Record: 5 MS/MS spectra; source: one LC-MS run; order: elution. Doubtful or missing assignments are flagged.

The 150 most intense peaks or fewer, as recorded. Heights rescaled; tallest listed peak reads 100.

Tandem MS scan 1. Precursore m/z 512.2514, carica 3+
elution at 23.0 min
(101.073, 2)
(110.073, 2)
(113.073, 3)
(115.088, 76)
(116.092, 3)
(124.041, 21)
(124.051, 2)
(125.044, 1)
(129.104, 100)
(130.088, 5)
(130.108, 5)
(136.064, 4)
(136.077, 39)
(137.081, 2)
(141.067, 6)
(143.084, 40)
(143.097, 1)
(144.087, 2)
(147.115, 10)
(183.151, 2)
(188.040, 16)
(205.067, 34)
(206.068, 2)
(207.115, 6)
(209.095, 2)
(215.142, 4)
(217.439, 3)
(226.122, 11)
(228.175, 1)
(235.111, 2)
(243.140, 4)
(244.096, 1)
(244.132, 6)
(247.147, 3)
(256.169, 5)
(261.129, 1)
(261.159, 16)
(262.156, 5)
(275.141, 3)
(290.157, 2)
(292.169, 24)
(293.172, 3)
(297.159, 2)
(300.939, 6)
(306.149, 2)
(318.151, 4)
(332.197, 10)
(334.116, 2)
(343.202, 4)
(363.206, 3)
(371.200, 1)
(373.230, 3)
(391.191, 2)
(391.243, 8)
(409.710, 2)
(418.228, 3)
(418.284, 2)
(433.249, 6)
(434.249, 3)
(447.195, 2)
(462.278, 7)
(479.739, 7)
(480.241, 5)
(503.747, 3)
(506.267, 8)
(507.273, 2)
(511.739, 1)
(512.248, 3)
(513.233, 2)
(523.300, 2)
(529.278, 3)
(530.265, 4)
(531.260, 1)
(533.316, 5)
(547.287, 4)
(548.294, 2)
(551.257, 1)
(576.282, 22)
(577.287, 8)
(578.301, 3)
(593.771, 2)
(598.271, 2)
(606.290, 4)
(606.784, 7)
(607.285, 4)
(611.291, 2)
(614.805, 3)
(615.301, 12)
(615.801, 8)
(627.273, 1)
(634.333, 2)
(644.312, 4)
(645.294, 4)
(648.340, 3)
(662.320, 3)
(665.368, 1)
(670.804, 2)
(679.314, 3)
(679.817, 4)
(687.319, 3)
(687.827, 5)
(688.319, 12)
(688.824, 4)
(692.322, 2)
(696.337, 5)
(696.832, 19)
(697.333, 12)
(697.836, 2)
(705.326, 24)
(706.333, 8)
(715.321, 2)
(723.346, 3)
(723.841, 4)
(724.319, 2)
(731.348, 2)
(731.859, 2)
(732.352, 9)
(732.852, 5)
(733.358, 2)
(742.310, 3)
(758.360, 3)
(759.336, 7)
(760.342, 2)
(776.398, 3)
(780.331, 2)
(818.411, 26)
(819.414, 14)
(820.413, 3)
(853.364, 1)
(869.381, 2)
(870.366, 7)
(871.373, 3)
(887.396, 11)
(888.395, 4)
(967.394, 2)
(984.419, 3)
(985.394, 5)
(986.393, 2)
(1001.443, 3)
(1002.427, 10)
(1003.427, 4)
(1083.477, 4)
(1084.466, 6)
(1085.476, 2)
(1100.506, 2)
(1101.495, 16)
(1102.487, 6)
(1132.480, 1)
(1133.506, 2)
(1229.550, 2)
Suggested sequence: unknown
Precursor neutral mass: 1533.732 Da

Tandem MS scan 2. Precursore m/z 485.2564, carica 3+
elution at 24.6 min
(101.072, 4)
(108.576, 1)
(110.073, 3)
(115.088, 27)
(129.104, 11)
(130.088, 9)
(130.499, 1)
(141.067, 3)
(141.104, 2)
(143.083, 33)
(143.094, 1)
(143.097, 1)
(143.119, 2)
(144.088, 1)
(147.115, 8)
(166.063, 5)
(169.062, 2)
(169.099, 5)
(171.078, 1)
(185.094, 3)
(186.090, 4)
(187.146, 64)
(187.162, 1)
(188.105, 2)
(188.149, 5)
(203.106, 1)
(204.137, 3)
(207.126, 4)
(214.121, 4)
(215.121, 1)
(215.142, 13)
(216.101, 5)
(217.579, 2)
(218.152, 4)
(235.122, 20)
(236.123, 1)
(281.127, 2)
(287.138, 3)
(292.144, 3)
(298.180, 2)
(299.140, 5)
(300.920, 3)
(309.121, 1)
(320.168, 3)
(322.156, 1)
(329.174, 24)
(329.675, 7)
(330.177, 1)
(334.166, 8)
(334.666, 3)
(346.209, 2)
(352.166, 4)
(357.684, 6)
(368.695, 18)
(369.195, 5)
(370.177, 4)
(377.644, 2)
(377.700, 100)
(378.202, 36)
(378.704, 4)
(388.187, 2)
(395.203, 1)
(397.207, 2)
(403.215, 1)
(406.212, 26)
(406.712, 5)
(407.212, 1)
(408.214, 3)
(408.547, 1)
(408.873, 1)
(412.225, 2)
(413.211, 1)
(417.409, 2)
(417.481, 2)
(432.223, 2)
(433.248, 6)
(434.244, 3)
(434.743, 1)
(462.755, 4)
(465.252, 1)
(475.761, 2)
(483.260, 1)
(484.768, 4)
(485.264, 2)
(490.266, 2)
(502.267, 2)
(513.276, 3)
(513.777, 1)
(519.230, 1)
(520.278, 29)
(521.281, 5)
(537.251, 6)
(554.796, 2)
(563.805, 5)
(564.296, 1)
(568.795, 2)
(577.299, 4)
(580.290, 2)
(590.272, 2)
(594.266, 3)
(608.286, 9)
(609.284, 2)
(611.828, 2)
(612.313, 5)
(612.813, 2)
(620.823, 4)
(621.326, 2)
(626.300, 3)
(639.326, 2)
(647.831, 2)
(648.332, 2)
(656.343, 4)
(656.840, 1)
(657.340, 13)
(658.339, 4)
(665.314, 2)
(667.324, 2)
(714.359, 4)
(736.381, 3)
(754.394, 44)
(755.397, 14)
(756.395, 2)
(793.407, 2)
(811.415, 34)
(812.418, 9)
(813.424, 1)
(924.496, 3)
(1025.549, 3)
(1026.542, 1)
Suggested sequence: AAANTTLPH(cam)SSGAAK
How sure: tentative, 50%
Precursor neutral mass: 1452.747 Da
Peak assignments:
  110.07 imm H
  115.09 a2
  129.10 y1-H2O
  130.09 y1-NH3
  143.08 b2
  147.12 y1
  214.12 b3
  216.10 SGA internal
  218.15 y2
  287.14 ANT internal
  346.21 y4
  357.68 y7 2+
  388.19 ANTT internal
  397.21 y8-H2O 2+
  406.21 y8 2+
  406.71 y8 2+ isotope
  407.21 y8 2+ 2nd isotope
  433.25 y5
  462.76 y9 2+
  502.27 y6-H2O
  513.28 y10 2+
  513.78 y10 2+ isotope
  520.28 y6
  521.28 y6 isotope
  554.80 y11-H2O 2+
  563.81 y11 2+
  594.27 PH(cam)SSGA internal
  612.31 y12-NH3 2+
  612.81 y12-NH3 2+ isotope
  620.82 y12 2+
  621.33 y12 2+ isotope
  647.83 y13-NH3 2+
  648.33 y13-NH3 2+ isotope
  656.34 y13 2+
  656.84 y13 2+ isotope
  714.36 y7
  793.41 y8-H2O
  811.42 y8
  812.42 y8 isotope
  813.42 y8 2nd isotope
  924.50 y9
  1025.55 y10

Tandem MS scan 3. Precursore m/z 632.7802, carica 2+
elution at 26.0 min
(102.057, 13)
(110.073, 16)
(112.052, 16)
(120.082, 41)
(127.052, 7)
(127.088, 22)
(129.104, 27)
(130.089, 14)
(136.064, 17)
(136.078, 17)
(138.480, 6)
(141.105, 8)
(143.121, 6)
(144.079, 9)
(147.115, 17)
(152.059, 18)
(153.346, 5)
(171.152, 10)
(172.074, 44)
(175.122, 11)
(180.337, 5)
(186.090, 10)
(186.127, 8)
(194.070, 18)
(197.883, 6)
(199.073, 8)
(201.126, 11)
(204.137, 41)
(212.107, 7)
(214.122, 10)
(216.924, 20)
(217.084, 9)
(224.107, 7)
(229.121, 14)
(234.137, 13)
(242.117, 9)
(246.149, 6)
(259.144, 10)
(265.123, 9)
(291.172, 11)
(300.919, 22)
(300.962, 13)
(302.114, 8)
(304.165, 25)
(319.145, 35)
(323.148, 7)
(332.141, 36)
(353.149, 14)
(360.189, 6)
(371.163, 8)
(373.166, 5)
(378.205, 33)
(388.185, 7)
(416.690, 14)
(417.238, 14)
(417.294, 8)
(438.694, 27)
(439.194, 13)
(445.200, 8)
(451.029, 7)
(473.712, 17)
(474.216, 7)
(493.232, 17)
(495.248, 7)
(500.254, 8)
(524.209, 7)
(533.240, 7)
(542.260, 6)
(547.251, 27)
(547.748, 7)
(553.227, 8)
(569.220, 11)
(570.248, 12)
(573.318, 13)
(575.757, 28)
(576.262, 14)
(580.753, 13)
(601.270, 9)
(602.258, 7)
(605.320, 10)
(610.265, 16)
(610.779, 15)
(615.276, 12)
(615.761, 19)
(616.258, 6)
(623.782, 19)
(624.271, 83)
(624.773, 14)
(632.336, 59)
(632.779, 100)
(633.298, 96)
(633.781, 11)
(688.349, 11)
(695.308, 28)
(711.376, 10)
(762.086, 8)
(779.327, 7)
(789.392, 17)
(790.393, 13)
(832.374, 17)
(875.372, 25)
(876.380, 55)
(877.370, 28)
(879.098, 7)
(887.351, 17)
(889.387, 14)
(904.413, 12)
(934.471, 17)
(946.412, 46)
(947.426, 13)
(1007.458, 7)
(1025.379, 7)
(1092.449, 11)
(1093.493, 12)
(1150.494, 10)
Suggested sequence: unassigned
Precursor neutral mass: 1263.546 Da

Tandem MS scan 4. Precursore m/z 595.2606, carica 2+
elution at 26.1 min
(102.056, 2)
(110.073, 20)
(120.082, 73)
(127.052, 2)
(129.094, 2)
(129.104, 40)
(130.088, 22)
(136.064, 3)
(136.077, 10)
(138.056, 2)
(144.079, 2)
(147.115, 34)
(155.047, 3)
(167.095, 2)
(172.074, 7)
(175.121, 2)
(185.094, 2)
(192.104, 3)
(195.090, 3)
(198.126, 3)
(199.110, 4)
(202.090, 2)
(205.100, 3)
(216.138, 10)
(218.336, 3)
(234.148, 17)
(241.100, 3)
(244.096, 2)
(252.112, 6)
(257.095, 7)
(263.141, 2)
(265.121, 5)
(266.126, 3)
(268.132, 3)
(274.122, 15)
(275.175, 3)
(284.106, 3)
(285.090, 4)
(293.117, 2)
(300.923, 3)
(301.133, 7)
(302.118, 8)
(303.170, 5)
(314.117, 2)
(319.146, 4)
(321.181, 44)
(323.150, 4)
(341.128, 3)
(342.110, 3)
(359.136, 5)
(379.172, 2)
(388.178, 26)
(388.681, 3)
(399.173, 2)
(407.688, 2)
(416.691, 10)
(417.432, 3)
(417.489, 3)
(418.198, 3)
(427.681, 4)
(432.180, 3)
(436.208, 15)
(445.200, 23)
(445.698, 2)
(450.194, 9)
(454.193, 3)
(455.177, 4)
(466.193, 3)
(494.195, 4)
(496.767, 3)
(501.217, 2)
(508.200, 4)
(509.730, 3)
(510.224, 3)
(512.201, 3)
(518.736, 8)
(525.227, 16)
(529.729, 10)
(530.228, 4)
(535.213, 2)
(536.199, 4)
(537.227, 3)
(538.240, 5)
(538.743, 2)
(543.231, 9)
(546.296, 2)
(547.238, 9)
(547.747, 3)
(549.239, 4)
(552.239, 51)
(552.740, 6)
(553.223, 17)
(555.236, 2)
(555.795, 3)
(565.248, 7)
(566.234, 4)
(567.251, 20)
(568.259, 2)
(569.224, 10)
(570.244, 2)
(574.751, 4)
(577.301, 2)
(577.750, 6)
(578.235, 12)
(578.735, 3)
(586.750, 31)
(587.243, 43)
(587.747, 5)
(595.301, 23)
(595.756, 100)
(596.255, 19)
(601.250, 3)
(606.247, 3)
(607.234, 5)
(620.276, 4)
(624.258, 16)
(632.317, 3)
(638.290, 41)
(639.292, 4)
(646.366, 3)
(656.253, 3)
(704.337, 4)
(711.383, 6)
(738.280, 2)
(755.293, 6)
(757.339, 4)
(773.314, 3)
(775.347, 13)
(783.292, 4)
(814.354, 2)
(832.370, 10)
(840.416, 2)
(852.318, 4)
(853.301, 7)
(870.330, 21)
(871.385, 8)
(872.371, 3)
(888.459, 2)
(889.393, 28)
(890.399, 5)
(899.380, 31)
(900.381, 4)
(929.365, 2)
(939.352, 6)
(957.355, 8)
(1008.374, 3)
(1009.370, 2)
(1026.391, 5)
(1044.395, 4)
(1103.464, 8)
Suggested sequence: unassigned
Precursor neutral mass: 1188.507 Da

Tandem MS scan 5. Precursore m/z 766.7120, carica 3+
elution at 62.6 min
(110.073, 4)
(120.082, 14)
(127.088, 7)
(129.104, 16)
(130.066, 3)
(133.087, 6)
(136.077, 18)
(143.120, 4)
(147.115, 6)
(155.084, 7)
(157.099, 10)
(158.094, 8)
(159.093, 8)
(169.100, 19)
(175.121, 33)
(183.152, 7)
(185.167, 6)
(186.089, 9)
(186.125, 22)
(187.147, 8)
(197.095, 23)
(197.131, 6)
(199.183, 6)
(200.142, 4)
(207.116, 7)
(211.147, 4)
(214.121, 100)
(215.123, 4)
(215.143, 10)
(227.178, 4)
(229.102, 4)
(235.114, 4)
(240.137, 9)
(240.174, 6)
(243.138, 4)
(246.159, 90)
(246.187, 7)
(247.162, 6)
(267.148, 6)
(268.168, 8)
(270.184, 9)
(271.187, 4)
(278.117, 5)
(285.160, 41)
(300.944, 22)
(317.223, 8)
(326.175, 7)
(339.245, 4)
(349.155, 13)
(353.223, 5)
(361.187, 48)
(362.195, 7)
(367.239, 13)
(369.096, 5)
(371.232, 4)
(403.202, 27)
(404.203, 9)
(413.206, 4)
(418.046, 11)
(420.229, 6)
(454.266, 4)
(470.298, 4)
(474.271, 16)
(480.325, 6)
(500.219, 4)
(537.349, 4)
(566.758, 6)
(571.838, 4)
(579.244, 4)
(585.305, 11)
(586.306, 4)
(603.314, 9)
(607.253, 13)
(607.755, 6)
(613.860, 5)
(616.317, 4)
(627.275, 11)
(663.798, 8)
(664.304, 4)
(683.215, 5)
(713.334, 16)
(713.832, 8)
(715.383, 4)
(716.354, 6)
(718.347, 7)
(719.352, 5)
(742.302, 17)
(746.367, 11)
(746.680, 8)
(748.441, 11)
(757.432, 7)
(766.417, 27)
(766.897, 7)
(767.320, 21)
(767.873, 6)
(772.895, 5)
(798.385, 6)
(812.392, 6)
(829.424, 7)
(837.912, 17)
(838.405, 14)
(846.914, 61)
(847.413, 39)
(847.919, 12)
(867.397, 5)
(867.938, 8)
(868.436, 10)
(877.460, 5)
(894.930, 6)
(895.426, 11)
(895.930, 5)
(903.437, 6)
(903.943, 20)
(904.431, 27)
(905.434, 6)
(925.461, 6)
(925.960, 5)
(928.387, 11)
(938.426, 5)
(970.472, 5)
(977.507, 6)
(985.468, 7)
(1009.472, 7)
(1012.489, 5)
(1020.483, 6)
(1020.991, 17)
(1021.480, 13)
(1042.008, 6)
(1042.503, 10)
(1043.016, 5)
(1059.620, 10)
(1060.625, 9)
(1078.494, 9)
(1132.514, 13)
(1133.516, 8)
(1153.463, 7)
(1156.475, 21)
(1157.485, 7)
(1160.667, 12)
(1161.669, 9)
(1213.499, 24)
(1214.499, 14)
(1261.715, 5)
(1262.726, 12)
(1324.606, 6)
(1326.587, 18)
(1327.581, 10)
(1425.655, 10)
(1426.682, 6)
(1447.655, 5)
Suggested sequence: VNAYNPGIVLTPMWDEIDAR, carrying an aluminium ion in place of three protons (+23.958 Da) at an undetermined site
How sure: good, 90%
Precursor neutral mass: 2297.114 Da
Peak assignments:
  136.08 imm Y
  158.09 y1-NH3
  159.09 imm W
  175.12 y1
  186.13 a2
  197.10 b2-NH3
  214.12 b2
  215.12 b2 isotope
  246.16 y2
  247.16 y2 isotope
  267.15 b3-H2O
  268.17 PGI internal
  270.18 GIV internal
  271.19 GIV internal isotope
  285.16 b3
  349.16 NAY internal
  361.19 y3
  367.24 PGIV internal
  474.27 y4
  480.33 PGIVL internal
  627.28 y5
  683.22 PMWDE(al) internal
  716.35 b7
  742.30 y6
  812.39 b8-NH3
  829.42 b8
  928.39 y7
  1156.48 y9
  1157.49 y9 isotope

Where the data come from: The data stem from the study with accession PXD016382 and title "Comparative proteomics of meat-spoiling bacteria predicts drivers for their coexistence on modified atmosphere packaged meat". Recorded for this sample: material: bacterial cells; medium: meat simulation medium; time: exponential growth phase. The digestion used trypsin. Tandem mass spectra were obtained on Q Exactive HF-X by means of HCD fragmentation.